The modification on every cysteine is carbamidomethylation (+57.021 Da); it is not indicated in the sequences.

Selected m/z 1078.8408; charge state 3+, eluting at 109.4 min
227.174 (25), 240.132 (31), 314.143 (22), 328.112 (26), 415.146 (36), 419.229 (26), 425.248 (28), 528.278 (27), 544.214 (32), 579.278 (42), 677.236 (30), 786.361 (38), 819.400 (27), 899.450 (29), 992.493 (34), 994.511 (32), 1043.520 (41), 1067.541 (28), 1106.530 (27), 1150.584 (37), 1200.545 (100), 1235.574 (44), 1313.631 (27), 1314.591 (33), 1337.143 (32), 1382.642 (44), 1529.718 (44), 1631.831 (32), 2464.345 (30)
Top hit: SPDDFDEETLVTIDKFFENSLNVSETSR
Confidence: 90%
Modifications: none | Monoisotopic mass: 3233.4888 Da | Precursor mass error: +3.6 ppm | Backbone bonds with an ion: 11 of 27
Peaks accounted for: 328.112 is int PDD, 415.146 is b4, 579.278 is y5, 677.236 is b6, 992.493 is y9, 1043.520 is y18²⁺, 1106.530 is y10, 1150.584 is y20²⁺, 1235.574 is y11, 1337.143 is y23²⁺, 1382.642 is y12, 1529.718 is y13

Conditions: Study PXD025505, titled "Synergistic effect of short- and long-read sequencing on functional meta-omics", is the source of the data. Experimental condition: organism: human gut metagenome; material: feces; clinical group: healthy; extract: protein fraction from sequential DNA/RNA/protein extraction, in-gel tryptic digest. Protein cleavage by trypsin. These spectra were measured on Q Exactive HF.